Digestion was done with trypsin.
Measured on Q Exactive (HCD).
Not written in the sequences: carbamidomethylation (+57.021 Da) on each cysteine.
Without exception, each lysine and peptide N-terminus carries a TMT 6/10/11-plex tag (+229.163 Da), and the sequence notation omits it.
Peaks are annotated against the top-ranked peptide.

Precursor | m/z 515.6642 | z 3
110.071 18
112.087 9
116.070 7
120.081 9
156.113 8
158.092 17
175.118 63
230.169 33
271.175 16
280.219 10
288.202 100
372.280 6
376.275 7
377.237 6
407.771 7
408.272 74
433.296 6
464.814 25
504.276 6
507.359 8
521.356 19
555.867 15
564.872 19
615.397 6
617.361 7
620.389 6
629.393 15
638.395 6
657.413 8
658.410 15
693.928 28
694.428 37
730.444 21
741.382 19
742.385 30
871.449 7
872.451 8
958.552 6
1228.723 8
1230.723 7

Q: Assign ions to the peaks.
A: 175.118 -> y(1), 288.202 -> y(2), 504.276 -> y(4), 617.361 -> y(5), 730.444 -> y(6), 958.552 -> y(8), 408.272 -> b(3)++, 464.814 -> b(4)++, 521.356 -> b(5)++, 564.872 -> b(6)++, 629.393 -> b(7)++, 158.092 -> y(1)-NH3, 271.175 -> y(2)-NH3, 555.867 -> b(6)-H2O++, 620.389 -> b(7)-H2O++, 112.087 -> imm(R-NH3), 230.169 -> intact tag

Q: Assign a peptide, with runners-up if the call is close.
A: KLDLISELR
Certainty: high

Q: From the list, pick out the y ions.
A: y1, y2, y4, y5, y6 and y8.

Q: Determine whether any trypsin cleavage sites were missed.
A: 1, C-terminal to K1.

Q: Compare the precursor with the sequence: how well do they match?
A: The deviation from the calculated m/z of 515.6641 is +0.3 ppm.